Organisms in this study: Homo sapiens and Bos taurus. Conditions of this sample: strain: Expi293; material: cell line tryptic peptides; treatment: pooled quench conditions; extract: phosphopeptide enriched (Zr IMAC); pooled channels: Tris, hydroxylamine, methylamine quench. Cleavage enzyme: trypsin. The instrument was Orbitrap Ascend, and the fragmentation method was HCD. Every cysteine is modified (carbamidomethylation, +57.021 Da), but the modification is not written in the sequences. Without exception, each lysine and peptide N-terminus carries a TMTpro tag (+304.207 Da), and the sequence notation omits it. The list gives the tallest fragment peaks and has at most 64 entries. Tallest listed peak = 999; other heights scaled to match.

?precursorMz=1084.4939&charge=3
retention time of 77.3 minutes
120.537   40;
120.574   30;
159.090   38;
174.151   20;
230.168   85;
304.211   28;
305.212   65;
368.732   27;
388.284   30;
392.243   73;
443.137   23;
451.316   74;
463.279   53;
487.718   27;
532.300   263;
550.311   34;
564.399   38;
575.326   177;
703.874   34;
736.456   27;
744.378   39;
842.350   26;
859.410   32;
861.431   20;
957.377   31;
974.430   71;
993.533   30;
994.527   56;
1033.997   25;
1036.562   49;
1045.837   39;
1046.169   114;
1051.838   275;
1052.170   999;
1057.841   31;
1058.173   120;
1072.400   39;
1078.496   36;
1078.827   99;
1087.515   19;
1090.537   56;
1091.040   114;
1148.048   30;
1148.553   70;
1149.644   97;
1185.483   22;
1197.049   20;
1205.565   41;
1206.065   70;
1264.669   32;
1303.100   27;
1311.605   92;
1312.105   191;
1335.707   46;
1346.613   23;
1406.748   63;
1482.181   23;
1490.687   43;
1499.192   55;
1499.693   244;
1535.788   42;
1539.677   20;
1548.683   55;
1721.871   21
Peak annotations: y1 +K = 451.316 | y2++ +R = 304.211 | y3 +E = 736.456 | y3++ = 368.732 | y6 +GNE = 1036.562 | y7 +L = 1149.644 | y7++ = 575.326 | y8 +D = 1264.669 | y9 +A = 1335.707 | y10 +A = 1406.748 | y10++ = 703.874 | y11 +E = 1535.788 | y12 +W = 1721.871 | y12++ = 861.431 | y16++ = 1033.997 | y17++ +L = 1090.537 | y18++ +D = 1148.048 | y19++ +D = 1205.565 | y21++ +PD = 1311.605 | b1 +S = 392.243 | b2 +A = 463.279 | b5 +S[+79.9663]PD = 842.350 | b6 +D = 957.377 | b7 +D = 1072.400 | b8 +L = 1185.483 | y19-NH3++ = 1197.049 | y21-NH3++ = 1303.100 | b3-H3PO4 = 532.300 | b5-H3PO4 = 744.378 | b6-H3PO4 = 859.410 | b7-H3PO4 = 974.430 | b8-H3PO4 = 1087.515 | p-H3PO4+++ = 1051.838 | p-H2O+++ = 1078.496 | p-NH3+++ = 1078.827 | int. PDDD = 443.137 | Imm-W = 159.090 | intact tag = 305.212 | p-H3PO4+++ isotope = 1052.170 | y17++ isotope = 1091.040 | y18++ isotope = 1148.553 | y19++ isotope = 1206.065 | y21++ isotope = 1312.105
Best candidate: SAS[+79.9663]PDDDLGSSNWEAADLGNEERK
Assignment confidence: 99%
Close rivals: -
Modifications: phosphorylation on S3
Calculated mass: 3250.4913 Da
Intensity explained: 76%
Bonds covered: 17 of 23
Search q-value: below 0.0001